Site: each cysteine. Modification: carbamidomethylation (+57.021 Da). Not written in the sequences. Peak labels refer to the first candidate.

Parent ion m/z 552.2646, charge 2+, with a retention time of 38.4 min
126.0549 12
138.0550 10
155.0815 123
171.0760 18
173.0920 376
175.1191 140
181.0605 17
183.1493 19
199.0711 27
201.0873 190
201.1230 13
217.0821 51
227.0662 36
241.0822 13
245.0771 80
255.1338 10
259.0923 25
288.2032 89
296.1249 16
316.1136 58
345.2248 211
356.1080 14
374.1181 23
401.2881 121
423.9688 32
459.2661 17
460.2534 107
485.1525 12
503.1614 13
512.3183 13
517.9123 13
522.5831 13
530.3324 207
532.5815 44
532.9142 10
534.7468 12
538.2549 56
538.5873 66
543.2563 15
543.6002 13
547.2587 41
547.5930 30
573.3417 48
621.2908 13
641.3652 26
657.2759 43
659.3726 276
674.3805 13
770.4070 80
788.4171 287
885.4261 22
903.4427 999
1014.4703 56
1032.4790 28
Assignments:
a2	173.0920
y1	175.1191
b2	201.0873
internal-ED-CO	217.0821
internal-ED-H2O	227.0662
internal-EE-H2O	241.0822
internal-ED	245.0771
internal-EE	259.0923
y2	288.2032
b3	316.1136
internal-EDE-H2O	356.1080
internal-EDE	374.1181
y3	401.2881
internal-EDEE	503.1614
y4-H2O	512.3183
y4	530.3324
p-H2O 2+	543.2563
y5-H2O	641.3652
y5	659.3726
y6-H2O	770.4070
y6	788.4171
y7-H2O	885.4261
y7	903.4427
y8-H2O	1014.4703
y8	1032.4790
Candidates, best first:
#1 AEDEEELLR (99%)
Modified residues: none
Intensity explained: 75%
Bonds covered: 8 of 8
Organism: Homo sapiens
Order taken from the database: none

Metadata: The study covers Homo sapiens and Mus musculus. The digestion used trypsin. The instrument used was Q Exactive.